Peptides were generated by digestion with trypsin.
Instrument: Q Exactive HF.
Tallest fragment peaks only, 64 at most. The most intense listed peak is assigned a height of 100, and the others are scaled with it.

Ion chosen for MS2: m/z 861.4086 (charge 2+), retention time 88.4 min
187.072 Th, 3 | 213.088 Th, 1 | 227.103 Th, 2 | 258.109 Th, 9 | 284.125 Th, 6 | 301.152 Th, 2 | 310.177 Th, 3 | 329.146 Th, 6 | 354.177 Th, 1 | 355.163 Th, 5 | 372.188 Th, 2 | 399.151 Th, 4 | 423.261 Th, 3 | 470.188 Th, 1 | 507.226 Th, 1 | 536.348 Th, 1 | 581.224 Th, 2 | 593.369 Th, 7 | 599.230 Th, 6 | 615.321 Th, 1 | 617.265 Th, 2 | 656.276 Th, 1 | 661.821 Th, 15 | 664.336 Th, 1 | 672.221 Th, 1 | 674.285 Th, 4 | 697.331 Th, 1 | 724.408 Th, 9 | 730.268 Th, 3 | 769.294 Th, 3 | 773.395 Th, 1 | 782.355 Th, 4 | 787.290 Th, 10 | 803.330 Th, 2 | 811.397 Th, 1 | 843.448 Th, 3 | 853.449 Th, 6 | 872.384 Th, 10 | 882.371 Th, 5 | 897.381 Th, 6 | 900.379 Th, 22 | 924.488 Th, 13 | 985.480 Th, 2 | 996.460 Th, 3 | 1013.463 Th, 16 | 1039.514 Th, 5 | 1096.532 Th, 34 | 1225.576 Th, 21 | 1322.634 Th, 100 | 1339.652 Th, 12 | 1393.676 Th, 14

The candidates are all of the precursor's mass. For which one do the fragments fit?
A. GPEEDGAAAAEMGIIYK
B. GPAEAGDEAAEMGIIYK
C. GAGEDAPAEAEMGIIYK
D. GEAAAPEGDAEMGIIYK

Answer: D
Counting the matched b and y ions gives 8 for A, 8 for B, 7 for C and 17 for D.

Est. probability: 99%
Explained peaks:
- 310.18: y2
- 423.26: y3
- 536.35: y4
- 593.37: y5
- 724.41: y6
- 853.45: y7
- 924.49: y8
- 1039.51: y9
- 1096.53: y10
- 1225.58: y11
- 1322.63: y12
- 661.82: y12^2+
- 1393.68: y13
- 697.33: y13^2+
- 187.07: b2
- 258.11: b3
- 329.15: b4
- 301.15: a4
- 227.10: int. PE
- 284.13: int. PEG
- 355.16: int. APEG
- 399.15: int. PEGD
- 470.19: int. PEGDA
- 599.23: int. PEGDAE